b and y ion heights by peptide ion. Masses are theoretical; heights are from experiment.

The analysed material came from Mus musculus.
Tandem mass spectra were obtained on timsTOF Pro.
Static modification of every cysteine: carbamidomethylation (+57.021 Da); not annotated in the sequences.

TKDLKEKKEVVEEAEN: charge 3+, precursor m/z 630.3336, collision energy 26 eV
462.183  100 <y(4)>;
600.353  49 <b(10)^2>;
649.888  68 <b(11)^2>;
714.409  35 <b(12)^2>;
778.930  34 <b(13)^2>;
814.449  63 <b(14)^2>;
830.425  20 <y(14)^2>;
843.493  56 <b(7)>;
878.970  45 <b(15)^2>;
971.588  25 <b(8)>

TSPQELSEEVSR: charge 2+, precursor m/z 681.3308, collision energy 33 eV
361.219  58 <y(3)>;
414.198  62 <b(4)>;
490.262  22 <y(4)>;
543.241  43 <b(5)>;
619.305  60 <y(5)>;
656.325  82 <b(6)>;
706.337  100 <y(6)>;
743.357  11 <b(7)>;
819.421  84 <y(7)>;
872.400  79 <b(8)>;
948.463  65 <y(8)>;
1001.442  41 <b(9)>;
1076.522  39 <y(9)>

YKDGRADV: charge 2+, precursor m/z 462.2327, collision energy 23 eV
407.193  41 <b(3)>;
460.251  26 <y(4)>;
517.273  28 <y(5)>;
632.300  100 <y(6)>;
691.352  16 <b(6)>;
760.395  6 <y(7)>;
806.379  54 <b(7)>

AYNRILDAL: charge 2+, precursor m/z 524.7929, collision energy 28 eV
318.166  54 <y(3)>;
349.151  30 <b(3)>;
431.250  58 <y(4)>;
505.252  34 <b(4)>;
618.336  80 <b(5)>;
700.435  25 <y(6)>;
731.420  79 <b(6)>;
814.478  73 <y(7)>;
846.447  84 <b(7)>;
917.484  100 <b(8)>;
977.541  30 <y(8)>

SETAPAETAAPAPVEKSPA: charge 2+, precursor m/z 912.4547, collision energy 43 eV
318.130  73 <b(3)>;
402.235  58 <y(4)>;
557.257  77 <b(6)>;
630.346  56 <y(6)>;
727.398  51 <y(7)>;
895.488  100 <y(9)>;
966.525  43 <y(10)>;
1037.563  57 <y(11)>;
1097.511  65 <b(12)>

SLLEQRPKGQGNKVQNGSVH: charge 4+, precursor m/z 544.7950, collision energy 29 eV
342.177  57 <y(3)>;
399.199  68 <y(4)>;
443.250  22 <b(4)>;
513.242  93 <y(5)>;
612.808  62 <y(12)^2>;
641.300  9 <y(6)>;
654.855  70 <b(12)^2>;
718.902  18 <b(13)^2>;
740.369  77 <y(7)>;
768.436  100 <b(14)^2>;
803.432  33 <y(15)^2>;
867.461  71 <y(16)^2>;
868.464  18 <y(8)>;
931.983  83 <y(17)^2>;
1039.528  9 <y(10)>

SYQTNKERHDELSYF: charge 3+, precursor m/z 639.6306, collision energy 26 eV
329.150  19 <y(2)>;
379.161  15 <b(3)>;
416.182  16 <y(3)>;
572.778  41 <b(9)^2>;
658.308  19 <y(5)>;
662.320  32 <y(10)^2>;
694.813  26 <b(11)^2>;
751.355  56 <b(12)^2>;
773.335  17 <y(6)>;
794.871  100 <b(13)^2>;
833.895  24 <y(13)^2>;
876.403  63 <b(14)^2>

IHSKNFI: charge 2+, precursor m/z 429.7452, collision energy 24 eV
338.182  45 <b(3)>;
393.213  48 <y(3)>;
466.277  30 <b(4)>;
521.308  76 <y(4)>;
580.320  69 <b(5)>;
608.340  86 <y(5)>;
727.389  92 <b(6)>;
745.399  100 <y(6)>